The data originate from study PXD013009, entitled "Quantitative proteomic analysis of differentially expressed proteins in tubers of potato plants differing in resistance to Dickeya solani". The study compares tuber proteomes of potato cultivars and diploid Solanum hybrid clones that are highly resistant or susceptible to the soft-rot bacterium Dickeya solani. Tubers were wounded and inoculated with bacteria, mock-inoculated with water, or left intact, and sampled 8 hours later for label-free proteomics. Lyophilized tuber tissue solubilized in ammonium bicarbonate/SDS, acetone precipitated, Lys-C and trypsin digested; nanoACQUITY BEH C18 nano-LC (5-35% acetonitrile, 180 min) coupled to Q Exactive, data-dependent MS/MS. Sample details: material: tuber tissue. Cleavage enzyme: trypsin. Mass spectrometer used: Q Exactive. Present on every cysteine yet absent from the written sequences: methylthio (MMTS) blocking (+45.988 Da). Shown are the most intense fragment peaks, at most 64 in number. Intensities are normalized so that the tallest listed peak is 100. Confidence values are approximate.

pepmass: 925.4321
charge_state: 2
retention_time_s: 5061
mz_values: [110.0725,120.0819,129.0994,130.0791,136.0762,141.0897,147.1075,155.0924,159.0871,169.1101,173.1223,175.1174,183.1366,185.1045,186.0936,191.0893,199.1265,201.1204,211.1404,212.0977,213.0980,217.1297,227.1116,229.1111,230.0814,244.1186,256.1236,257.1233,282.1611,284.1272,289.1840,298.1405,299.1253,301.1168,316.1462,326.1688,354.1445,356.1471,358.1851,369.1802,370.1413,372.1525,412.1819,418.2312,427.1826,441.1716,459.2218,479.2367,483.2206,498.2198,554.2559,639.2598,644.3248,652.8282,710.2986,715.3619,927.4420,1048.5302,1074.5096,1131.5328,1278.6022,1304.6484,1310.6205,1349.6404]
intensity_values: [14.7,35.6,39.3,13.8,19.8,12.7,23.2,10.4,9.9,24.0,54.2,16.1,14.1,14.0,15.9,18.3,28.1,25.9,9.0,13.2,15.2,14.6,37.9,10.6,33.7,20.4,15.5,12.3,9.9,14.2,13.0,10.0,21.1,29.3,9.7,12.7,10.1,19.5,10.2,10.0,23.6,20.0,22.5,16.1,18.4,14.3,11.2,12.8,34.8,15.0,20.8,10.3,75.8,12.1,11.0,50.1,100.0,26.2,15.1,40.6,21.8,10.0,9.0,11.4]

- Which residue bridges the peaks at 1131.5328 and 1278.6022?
  The two peaks differ by 147.0694; this matches phenylalanine (F), residue mass 147.0684.

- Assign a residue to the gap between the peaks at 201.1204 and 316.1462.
  The match is aspartate (D): gap 115.0258, residue mass 115.0269.

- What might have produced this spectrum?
  SIDGGAAFGFPDAPEEAAK, very high

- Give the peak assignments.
  - 120.0819: imm. F
- 201.1204: b2
- 257.1233: int GGAA
- 289.1840: y3
- 298.1405: b3-H2O
- 301.1168: int DGGA
- 316.1462: b3
- 356.1471: int PEE
- 412.1819: b5-H2O
- 418.2312: y4
- 427.1826: int APEE
- 483.2206: b6-H2O
- 498.2198: int PEEAA
- 554.2559: b7-H2O
- 639.2598: int PDAPEE
- 644.3248: y6
- 715.3619: y7
- 927.4420: y9
- 1074.5096: y10
- 1131.5328: y11
- 1278.6022: y12
- 1349.6404: y13

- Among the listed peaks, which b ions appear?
  b2 and b3.